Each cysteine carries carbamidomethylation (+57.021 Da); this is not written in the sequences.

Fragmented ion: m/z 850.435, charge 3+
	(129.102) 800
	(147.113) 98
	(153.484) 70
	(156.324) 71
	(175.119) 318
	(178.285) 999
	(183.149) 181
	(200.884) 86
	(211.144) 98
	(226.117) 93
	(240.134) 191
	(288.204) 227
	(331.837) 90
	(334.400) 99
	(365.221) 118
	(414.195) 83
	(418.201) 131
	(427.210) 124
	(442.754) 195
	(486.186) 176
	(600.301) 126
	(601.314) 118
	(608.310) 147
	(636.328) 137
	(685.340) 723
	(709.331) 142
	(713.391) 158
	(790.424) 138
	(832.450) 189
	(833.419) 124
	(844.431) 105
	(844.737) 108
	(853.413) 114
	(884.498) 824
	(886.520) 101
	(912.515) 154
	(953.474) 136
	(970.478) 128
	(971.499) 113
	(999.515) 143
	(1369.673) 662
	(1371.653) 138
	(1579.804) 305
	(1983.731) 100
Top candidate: [Acetyl]-AEKPTNTSVPIPGSEDPQKENIR
Match confidence: 0.90
Formula: C108H177N31O40
Calculated mass: 2548.2769 Da
Explained intensity: 53%
Bonds covered: 7 of 22
Protein match: Septin-14 (Septin14, Q9DA97)
Location: 2-24
Organism: Mus musculus
Assignments:
	(129.102) 800 <?>
	(147.113) 98 <?>
	(153.484) 70 <?>
	(156.324) 71 <?>
	(175.119) 318 <y_1>
	(178.285) 999 <?>
	(183.149) 181 <int. PI-CO>
	(200.884) 86 <?>
	(211.144) 98 <int. PI>
	(226.117) 93 <b_4-NH3++>
	(240.134) 191 <?>
	(288.204) 227 <y_2>
	(331.837) 90 <?>
	(334.400) 99 <?>
	(365.221) 118 <int. PIPG>
	(414.195) 83 <?>
	(418.201) 131 <?>
	(427.210) 124 <b_8-H2O++>
	(442.754) 195 <y_7++>
	(486.186) 176 <int. PGSED>
	(600.301) 126 <int. PTNTSV>
	(601.314) 118 <?>
	(608.310) 147 <y_10++>
	(636.328) 137 <?>
	(685.340) 723 <y_12++>
	(709.331) 142 <?>
	(713.391) 158 <?>
	(790.424) 138 <?>
	(832.450) 189 <?>
	(833.419) 124 <?>
	(844.431) 105 <p-H2O+++>
	(844.737) 108 <?>
	(853.413) 114 <b_8-H2O>
	(884.498) 824 <y_7>
	(886.520) 101 <?>
	(912.515) 154 <?>
	(953.474) 136 <b_9-NH3>
	(970.478) 128 <b_9>
	(971.499) 113 <?>
	(999.515) 143 <y_8>
	(1369.673) 662 <y_12>
	(1371.653) 138 <?>
	(1579.804) 305 <y_14>
	(1983.731) 100 <?>

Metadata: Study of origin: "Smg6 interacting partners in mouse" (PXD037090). The biological material was derived from Mus musculus. Recorded for this sample: material: chromatoid body from testis; genotype: Smg6 germ-cell conditional knockout (Ngn3-Cre); extract: DDX4 immunoprecipitation (chromatoid body isolation). Proteins were proteolysed with trypsin. Fragmentation: HCD; instrument: LTQ Orbitrap Elite.